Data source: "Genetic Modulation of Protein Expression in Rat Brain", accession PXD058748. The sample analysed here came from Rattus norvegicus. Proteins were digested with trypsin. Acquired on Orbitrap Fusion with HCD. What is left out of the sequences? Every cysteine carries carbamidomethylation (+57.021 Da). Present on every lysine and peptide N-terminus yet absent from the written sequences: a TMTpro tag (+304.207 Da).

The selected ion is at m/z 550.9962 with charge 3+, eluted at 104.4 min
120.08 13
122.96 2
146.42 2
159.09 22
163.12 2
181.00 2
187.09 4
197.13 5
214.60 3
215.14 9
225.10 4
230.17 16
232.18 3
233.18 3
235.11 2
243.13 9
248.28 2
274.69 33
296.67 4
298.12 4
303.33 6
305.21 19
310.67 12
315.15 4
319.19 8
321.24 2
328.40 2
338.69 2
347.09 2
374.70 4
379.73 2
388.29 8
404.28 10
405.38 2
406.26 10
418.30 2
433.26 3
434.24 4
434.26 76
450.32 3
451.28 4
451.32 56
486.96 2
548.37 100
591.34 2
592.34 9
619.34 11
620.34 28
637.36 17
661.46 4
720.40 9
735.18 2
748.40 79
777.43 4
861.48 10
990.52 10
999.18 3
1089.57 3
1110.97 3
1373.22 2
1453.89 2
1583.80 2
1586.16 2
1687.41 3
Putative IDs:
- EWQLELPK	99%
Modified residues: only the fixed ones
Calculated monoisotopic mass: 1649.9638 Da
Precursor mass error: +1.8 ppm
Matched intensity: 70%
Bond coverage: 7 of 7
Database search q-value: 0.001
Taxon: Rattus norvegicus
Precursor neutral mass: 1649.967 Da
Order taken from the database: none
Ion assignments:
m/z 451.32: y1
m/z 548.37: y2
m/z 274.69: y2 2+
m/z 661.46: y3
m/z 434.26: b1
m/z 620.34: b2
m/z 748.40: b3
m/z 861.48: b4
m/z 990.52: b5
m/z 406.26: a1
m/z 592.34: a2
m/z 720.40: a3
m/z 215.14: internal LE-CO
m/z 243.13: internal LE
m/z 315.15: internal WQ
m/z 159.09: Imm-W
m/z 305.21: whole tag